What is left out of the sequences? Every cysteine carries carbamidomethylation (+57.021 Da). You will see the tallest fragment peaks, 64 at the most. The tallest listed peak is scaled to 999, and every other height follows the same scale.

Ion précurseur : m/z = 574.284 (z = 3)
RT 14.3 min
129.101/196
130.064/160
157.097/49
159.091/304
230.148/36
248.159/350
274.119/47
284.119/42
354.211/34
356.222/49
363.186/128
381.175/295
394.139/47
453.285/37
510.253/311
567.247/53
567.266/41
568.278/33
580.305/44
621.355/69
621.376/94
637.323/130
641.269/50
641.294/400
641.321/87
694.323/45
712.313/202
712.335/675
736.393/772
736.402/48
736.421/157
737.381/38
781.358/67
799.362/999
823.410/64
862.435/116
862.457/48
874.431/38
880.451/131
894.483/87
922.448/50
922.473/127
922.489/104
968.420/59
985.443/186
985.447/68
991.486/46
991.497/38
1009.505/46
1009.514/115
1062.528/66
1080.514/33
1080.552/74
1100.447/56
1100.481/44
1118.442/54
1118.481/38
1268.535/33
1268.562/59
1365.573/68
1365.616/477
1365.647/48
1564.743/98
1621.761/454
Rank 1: VGAKPPADWSAMFDTK
Estimated confidence: secure
Elemental formula: C78H117N19O23S
Monoisotopic mass: 1719.8290 Da
Backbone bonds with an ion: 12 of 15
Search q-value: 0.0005
Observed mass: 1719.830 Da
Order not fixed by the main ion series: A3-K4, P6-A7, T15-K16
Fragment matches:
129.101/196 <a2>
130.064/160 <unknown>
157.097/49 <b2>
159.091/304 <W immonium>
230.148/36 <y2-H2O>
248.159/350 <y2>
274.119/47 <int WS>
284.119/42 <unknown>
354.211/34 <int GAKP>
356.222/49 <b4>
363.186/128 <y3>
381.175/295 <int PPAD>
394.139/47 <int MFD>
453.285/37 <b5>
510.253/311 <y4>
567.247/53 <unknown>
567.266/41 <unknown>
568.278/33 <parent-H2O(3+)>
580.305/44 <unknown>
621.355/69 <unknown>
621.376/94 <b7>
637.323/130 <unknown>
641.269/50 <unknown>
641.294/400 <y5>
641.321/87 <unknown>
694.323/45 <y6-H2O>
712.313/202 <unknown>
712.335/675 <y6>
736.393/772 <unknown>
736.402/48 <b8>
736.421/157 <unknown>
737.381/38 <unknown>
781.358/67 <y7-H2O>
799.362/999 <y7>
823.410/64 <unknown>
862.435/116 <unknown>
862.457/48 <unknown>
874.431/38 <unknown>
880.451/131 <unknown>
894.483/87 <a9>
922.448/50 <unknown>
922.473/127 <b9>
922.489/104 <unknown>
968.420/59 <y8-NH3>
985.443/186 <y8>
985.447/68 <unknown>
991.486/46 <unknown>
991.497/38 <b10-H2O>
1009.505/46 <unknown>
1009.514/115 <b10>
1062.528/66 <b11-H2O>
1080.514/33 <unknown>
1080.552/74 <b11>
1100.447/56 <unknown>
1100.481/44 <y9>
1118.442/54 <unknown>
1118.481/38 <unknown>
1268.535/33 <unknown>
1268.562/59 <y11>
1365.573/68 <unknown>
1365.616/477 <y12>
1365.647/48 <unknown>
1564.743/98 <y14>
1621.761/454 <y15>

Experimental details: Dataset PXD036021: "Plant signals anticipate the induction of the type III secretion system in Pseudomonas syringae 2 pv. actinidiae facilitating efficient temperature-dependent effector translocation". Biological source: Pseudomonas syringae. Secretome of Pseudomonas syringae pv. actinidiae biovar 3 was compared after 24 h in hrp-inducing minimal medium with or without kiwifruit or tomato leaf extract. The study asks how plant signals and temperature affect type III secretion and protein secretion. Conditions of this sample: material: culture supernatant (secretome); medium: hrp-inducing minimal medium (HIM). The sample was digested using trypsin. The spectra were recorded on TripleTOF 5600.